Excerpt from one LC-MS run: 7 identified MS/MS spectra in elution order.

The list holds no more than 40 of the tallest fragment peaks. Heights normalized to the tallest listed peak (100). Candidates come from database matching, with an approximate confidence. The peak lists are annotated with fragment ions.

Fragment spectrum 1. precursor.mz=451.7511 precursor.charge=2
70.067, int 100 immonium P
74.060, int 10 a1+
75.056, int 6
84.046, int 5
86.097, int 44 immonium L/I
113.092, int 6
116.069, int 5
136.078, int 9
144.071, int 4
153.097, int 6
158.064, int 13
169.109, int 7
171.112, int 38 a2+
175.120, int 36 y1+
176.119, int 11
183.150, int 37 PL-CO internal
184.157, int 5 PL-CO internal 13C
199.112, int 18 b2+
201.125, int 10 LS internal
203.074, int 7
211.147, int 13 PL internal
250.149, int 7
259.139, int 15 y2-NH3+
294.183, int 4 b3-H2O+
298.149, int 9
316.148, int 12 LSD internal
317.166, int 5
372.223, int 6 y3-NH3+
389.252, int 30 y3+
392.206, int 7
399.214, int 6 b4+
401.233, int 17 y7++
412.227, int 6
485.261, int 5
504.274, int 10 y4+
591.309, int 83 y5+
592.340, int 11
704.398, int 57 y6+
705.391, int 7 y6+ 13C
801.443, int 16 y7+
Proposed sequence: TPLSDLTR (confident)
Backbone bonds with an ion: 6 of 7 | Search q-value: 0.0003

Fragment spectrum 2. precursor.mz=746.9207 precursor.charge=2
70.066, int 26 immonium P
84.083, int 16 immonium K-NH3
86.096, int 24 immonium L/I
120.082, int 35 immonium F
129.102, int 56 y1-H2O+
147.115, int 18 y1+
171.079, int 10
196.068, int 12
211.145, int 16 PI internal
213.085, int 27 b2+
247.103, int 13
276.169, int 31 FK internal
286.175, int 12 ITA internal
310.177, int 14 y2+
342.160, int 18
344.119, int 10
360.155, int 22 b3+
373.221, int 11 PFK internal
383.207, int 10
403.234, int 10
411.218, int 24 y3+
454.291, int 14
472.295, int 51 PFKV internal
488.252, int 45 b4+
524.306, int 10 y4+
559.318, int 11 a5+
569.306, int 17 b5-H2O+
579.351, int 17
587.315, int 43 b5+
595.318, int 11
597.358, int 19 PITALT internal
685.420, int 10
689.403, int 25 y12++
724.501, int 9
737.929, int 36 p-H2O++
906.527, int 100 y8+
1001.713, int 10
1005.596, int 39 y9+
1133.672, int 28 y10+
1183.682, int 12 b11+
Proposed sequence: DPFKVPITALTYK (confident)
Backbone bonds with an ion: 9 of 12 | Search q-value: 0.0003

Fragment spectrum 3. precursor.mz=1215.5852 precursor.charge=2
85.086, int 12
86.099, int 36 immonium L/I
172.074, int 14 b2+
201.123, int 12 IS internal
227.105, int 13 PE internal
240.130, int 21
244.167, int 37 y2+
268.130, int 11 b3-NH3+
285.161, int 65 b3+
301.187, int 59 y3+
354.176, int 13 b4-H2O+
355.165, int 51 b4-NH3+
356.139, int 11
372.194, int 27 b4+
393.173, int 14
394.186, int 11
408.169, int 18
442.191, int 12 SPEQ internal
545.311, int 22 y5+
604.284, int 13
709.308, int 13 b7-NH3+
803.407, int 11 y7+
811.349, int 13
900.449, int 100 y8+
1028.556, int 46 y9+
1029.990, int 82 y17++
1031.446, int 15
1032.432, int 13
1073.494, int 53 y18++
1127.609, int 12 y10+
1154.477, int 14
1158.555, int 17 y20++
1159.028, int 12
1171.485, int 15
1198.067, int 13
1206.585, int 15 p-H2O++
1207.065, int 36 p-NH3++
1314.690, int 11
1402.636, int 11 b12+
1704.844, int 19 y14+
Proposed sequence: NGISPEQFDEWVKPEEMIGPK (confident)
Backbone bonds with an ion: 12 of 20 | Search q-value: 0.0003

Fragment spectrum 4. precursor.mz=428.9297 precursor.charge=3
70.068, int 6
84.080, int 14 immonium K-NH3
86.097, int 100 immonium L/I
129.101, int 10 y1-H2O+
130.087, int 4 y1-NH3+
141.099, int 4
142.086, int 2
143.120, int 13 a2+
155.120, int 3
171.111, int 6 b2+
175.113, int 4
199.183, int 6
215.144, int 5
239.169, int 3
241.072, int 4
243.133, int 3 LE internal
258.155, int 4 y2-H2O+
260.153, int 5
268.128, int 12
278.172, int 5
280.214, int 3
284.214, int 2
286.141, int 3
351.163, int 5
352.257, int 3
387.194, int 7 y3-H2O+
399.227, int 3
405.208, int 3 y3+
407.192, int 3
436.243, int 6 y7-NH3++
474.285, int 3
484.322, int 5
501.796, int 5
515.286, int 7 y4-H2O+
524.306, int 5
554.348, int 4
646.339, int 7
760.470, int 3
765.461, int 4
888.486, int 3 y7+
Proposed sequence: IGILELIKEEK (fairly confident)
Backbone bonds with an ion: 3 of 10 | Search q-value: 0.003

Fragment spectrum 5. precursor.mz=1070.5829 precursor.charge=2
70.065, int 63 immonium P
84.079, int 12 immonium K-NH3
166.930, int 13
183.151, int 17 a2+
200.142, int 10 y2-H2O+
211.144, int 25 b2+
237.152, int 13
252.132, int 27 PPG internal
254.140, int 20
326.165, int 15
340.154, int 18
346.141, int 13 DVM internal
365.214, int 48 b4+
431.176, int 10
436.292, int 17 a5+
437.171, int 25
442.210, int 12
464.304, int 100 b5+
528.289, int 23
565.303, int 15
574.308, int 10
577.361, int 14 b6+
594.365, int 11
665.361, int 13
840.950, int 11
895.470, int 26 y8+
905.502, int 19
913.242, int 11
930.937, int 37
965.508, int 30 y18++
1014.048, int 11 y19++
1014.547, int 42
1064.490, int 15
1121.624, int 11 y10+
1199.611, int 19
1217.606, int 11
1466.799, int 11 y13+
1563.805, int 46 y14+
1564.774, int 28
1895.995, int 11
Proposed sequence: LPPGVLPDVMLIGSYQIEAK (fairly confident)
Backbone bonds with an ion: 8 of 19 | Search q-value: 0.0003

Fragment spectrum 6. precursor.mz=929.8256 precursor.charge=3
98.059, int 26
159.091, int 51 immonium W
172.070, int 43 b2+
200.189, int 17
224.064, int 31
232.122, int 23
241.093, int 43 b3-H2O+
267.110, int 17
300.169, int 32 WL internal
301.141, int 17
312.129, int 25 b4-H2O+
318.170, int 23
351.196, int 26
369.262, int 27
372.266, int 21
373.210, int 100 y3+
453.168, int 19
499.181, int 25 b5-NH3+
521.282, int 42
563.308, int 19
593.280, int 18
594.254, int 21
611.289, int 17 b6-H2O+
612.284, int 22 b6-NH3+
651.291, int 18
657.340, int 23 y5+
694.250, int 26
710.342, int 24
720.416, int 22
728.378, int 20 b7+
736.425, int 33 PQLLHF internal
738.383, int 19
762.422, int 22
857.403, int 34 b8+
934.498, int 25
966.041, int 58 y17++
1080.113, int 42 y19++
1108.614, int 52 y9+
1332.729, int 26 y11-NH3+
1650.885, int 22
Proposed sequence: NGSAWLVEPAISVNQIPQLLHFPEK (fairly confident)
Backbone bonds with an ion: 7 of 24 | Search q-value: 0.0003

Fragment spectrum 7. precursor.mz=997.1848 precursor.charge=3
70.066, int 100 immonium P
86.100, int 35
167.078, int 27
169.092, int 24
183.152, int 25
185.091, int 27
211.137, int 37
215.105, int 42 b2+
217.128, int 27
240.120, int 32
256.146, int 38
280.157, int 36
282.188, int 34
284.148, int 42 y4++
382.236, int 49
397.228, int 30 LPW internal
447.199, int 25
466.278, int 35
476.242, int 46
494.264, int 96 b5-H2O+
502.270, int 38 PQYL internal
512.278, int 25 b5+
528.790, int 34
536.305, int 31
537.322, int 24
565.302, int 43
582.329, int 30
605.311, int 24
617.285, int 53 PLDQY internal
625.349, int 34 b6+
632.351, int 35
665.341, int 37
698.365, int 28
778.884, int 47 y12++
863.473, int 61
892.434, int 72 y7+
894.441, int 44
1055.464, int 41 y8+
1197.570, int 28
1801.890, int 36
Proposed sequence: VDIPSLPWPIAPFPQYLYPLDQYEK (fairly confident)
Backbone bonds with an ion: 7 of 24 | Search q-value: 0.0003

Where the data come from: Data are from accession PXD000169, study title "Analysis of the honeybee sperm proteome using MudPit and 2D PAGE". The sample originates from Apis mellifera. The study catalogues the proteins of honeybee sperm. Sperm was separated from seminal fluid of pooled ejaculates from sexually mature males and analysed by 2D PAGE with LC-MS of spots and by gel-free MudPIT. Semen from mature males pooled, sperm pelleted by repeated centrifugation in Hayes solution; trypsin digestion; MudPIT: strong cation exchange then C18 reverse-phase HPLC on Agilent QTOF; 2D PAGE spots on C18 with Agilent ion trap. Recorded for this sample: material: sperm; time: adult male, 2-3 weeks after emergence; method: MudPIT, strong cation exchange then C18, Agilent QTOF. Digest: trypsin.